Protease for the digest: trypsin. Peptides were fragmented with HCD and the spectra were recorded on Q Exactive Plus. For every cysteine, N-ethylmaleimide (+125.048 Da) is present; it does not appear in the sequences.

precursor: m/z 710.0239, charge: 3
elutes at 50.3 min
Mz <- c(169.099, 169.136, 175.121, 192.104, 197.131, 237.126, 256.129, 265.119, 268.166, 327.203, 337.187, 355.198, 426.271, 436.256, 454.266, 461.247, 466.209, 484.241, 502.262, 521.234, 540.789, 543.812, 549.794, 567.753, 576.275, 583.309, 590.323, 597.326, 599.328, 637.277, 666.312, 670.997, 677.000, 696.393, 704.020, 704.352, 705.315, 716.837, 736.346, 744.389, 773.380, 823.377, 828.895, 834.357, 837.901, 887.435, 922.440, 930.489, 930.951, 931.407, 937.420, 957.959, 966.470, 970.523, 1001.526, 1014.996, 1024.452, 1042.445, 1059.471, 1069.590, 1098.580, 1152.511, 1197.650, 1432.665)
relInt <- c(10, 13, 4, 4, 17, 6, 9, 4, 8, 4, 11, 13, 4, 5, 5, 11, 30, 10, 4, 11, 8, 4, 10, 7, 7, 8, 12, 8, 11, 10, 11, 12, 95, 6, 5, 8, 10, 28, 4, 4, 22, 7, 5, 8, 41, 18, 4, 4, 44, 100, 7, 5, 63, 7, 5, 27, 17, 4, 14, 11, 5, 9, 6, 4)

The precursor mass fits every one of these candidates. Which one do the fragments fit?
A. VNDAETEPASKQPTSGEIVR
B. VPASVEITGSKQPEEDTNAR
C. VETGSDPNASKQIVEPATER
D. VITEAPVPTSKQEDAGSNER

B, peptide VPASVEITGSKQPEEDTNAR. Matching b and y ions: 3 for A, 26 for B, 2 for C and 2 for D.

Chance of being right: 99%
Fragment annotation: [(169.099, "int(PA)"), (169.136, "a2"), (175.121, "y1"), (197.131, "b2"), (256.129, "int(PAS)"), (268.166, "b3"), (327.203, "a4"), (337.187, "b4-18"), (355.198, "b4"), (426.271, "a5"), (436.256, "b5-18"), (454.266, "b5"), (461.247, "y4"), (466.209, "y8(2+)"), (484.241, "int(PASVE)"), (521.234, "y9-18(2+)"), (576.275, "y5"), (583.309, "b6"), (590.323, "b12-18(2+)"), (597.326, "int(PASVEI)"), (599.328, "b12(2+)"), (666.312, "y12(2+)"), (677.000, "y19(3+)"), (696.393, "b7"), (704.020, "parent-18(3+)"), (704.352, "parent-17(3+)"), (705.315, "y6"), (716.837, "y13(2+)"), (773.380, "y14(2+)"), (828.895, "y15-18(2+)"), (834.357, "y7"), (837.901, "y15(2+)"), (887.435, "y16(2+)"), (922.440, "y17-17(2+)"), (930.951, "y17(2+)"), (931.407, "y8"), (957.959, "y18-17(2+)"), (966.470, "y18(2+)"), (1014.996, "y19(2+)"), (1042.445, "y9-17"), (1059.471, "y9"), (1069.590, "b11"), (1197.650, "b12"), (1432.665, "y13")]